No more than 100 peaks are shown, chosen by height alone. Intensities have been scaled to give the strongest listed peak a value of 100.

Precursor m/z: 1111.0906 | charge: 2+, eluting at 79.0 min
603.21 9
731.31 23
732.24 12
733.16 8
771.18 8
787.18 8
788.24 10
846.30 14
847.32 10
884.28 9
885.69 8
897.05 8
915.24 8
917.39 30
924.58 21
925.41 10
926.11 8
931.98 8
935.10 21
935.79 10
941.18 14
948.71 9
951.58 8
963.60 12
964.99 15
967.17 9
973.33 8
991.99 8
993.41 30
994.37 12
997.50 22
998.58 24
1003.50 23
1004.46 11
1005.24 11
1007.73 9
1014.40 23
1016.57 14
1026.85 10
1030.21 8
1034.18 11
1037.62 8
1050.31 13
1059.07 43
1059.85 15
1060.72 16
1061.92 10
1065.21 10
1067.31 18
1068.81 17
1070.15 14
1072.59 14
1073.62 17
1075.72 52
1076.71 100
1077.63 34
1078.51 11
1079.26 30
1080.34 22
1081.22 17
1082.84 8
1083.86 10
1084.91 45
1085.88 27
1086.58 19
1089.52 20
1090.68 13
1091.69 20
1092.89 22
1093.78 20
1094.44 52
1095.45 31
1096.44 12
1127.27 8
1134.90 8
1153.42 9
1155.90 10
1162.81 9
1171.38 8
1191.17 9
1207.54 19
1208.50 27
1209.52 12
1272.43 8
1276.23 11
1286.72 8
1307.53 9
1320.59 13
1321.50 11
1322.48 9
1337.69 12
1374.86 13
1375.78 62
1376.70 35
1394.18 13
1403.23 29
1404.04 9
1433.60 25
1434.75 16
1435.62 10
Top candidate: (cam)-GILSGTSDLLLTFDEAEVRK
Assignment confidence: moderate, 75%
Not ruled out: another sequence or form, very weak, 25%
Measured neutral mass: 2220.167 Da
Peak annotations:
m/z 731.31: y6
m/z 846.30: y7
m/z 993.41: y8
m/z 1094.44: y9
m/z 1207.54: y10
m/z 1320.59: y11
m/z 788.24: b8
m/z 1014.40: b10
m/z 1375.78: b13
m/z 771.18: b8-NH3
m/z 732.24: y6 isotope
m/z 847.32: y7 isotope
m/z 994.37: y8 isotope
m/z 1095.45: y9 isotope
m/z 1321.50: y11 isotope
m/z 1376.70: b13 isotope

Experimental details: The digest was prepared with trypsin. Acquired with CID fragmentation. Low-resolution MS/MS; allow 0.5 m/z on fragment masses.